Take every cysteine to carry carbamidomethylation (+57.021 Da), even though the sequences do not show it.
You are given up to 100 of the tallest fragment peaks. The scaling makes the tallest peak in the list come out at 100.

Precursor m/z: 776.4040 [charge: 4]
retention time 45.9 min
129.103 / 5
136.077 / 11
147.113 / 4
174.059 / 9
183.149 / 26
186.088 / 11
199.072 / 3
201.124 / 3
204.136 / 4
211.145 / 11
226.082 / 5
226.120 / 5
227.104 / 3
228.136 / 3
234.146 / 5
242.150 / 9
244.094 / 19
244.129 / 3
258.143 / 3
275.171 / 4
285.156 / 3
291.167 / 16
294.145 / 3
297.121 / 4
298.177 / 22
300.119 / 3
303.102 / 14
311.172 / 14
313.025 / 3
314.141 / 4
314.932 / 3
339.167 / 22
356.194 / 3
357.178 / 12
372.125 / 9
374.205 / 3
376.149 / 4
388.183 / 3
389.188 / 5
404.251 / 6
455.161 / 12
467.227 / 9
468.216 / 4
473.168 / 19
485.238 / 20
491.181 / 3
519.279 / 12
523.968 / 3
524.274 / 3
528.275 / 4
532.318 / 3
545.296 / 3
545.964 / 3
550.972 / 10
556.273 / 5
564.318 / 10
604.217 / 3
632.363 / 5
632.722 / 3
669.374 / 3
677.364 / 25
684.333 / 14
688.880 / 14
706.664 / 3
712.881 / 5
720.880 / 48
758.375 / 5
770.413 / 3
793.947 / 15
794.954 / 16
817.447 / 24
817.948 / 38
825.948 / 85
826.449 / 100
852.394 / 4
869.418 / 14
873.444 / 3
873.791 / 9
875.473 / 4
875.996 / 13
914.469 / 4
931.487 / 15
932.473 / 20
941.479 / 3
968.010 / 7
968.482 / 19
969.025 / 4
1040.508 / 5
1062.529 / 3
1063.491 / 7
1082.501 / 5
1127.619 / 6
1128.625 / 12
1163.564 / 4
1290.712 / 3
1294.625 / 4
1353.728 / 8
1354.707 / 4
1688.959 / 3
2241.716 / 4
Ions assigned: 129.103 y1-H2O; 147.113 y1; 226.082 b2-H2O; 226.120 int SGV-H2O; 244.094 b2; 244.129 int SGV; 285.156 int GVQ; 298.177 int PIS; 339.167 b3-H2O; 356.194 int NLQ; 357.178 b3; 467.227 b4-H2O; 468.216 b4-NH3; 485.238 b4; 524.274 int PISPE; 532.318 y9-CH4SO(2+); 550.972 y14(3+); 556.273 int PQSSGV; 564.318 y9(2+); 677.364 y11(2+); 688.880 y12-CH4SO(2+); 720.880 y12(2+); 793.947 y14-CH4SO(2+); 817.447 y14-NH3(2+); 817.948 y14-NH3(2+)+i; 825.948 y14(2+); 826.449 y14(2+)+i; 873.444 y24(3+); 875.473 y15(2+); 968.010 y17(2+); 1040.508 b10; 1127.619 y9; 1353.728 y11
Best candidate: ENLQPQSSGVQGQVPISPEPLQRPEM[Oxidation]LK 0.90
PTMs: oxidation on M26; Elemental formula: C133H220N38O45S; Calculated mass: 3101.5815 Da; Precursor error: +1.7 ppm; Bond coverage: 11 of 27; From protein: CUE domain-containing protein 2 (CUEDC2, Q9H467); Location: 94-121; Observed mass: 3101.587 Da; Stretches of unproven order: E1-N2, P5-V10, G12-Q13, P15-I16, P18-E19, P20-L27

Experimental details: Source species: Homo sapiens. The enzyme used for digestion was trypsin. Which fragmentation method? HCD.